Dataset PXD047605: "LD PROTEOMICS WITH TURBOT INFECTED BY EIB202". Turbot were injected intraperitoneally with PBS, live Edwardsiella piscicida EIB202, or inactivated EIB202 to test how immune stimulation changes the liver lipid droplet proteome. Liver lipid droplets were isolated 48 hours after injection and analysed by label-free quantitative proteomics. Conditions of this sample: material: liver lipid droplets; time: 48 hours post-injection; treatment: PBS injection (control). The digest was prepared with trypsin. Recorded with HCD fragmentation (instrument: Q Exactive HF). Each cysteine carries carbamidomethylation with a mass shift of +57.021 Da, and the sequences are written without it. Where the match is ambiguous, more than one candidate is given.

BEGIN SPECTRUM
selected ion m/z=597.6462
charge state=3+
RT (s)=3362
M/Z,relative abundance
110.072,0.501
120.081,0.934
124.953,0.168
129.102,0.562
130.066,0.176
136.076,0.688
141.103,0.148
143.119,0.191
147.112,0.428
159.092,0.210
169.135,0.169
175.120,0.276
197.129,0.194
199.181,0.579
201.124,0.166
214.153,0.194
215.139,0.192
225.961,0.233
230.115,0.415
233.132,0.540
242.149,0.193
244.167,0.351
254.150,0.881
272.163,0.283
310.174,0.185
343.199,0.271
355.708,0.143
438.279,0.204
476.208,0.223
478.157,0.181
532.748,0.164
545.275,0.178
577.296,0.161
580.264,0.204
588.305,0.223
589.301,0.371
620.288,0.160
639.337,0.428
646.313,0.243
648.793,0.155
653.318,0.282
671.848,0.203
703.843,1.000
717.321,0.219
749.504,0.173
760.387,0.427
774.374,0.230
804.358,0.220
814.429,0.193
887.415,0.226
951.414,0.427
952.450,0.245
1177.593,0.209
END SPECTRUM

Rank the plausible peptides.
  GTLITQLIFSHSNM[+15.9949]GR (99%)

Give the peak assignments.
{"y(1)": 175.120, "y(6)": 717.321, "y(8)": 951.414, "y(8)++": 476.208, "y(9)++": 532.748, "y(10)": 1177.593, "y(10)++": 589.301, "y(11)++": 653.318, "y(12)++": 703.843, "y(13)++": 760.387, "b(3)": 272.163, "y(8)-CH4SO": 887.415, "y(12)-CH4SO++": 671.848, "b(3)-H2O": 254.150, "a(3)": 244.167, "int(TL-H2O)": 197.129, "int(TL)": 215.139, "int(TQ)": 230.115, "int(QL)": 242.149, "int(ITQ)": 343.199, "Imm-H": 110.072, "Imm-F": 120.081}